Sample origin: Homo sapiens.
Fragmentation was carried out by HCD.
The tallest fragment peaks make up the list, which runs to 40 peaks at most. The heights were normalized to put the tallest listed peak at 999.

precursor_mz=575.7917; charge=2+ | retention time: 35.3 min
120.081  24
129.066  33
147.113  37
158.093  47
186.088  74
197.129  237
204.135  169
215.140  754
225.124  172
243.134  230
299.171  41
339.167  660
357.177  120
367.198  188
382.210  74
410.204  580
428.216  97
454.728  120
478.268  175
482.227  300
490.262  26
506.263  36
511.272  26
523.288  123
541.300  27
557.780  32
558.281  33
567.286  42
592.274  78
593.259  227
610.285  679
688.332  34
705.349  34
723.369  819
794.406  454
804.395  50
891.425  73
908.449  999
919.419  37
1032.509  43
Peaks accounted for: y1 +K at 147.113, y2 +G at 204.135, y3 +Y at 367.198, y4 +D at 482.227, y5 +Q at 610.285, y6 +L at 723.369, y7 +A at 794.406, y8 +N at 908.449, y8(2+) at 454.728, y9(2+) +I at 511.272, b2 +EI at 243.134, b3 +N at 357.177, b4 +A at 428.216, b5 +L at 541.300, y5-H2O at 592.274, y5-NH3 at 593.259, y8-NH3 at 891.425, b2-H2O at 225.124, b3-H2O at 339.167, b4-H2O at 410.204, b5-H2O at 523.288, a2 at 215.140, NA-CO internal at 158.093, NA internal at 186.088, INA internal at 299.171
Putative peptide: EINALQDYGK
Assignment confidence: 0.99
PTMs: none
Mass error: +1.9 ppm
Bond coverage: 9 of 9
Order not fixed by the main ion series: none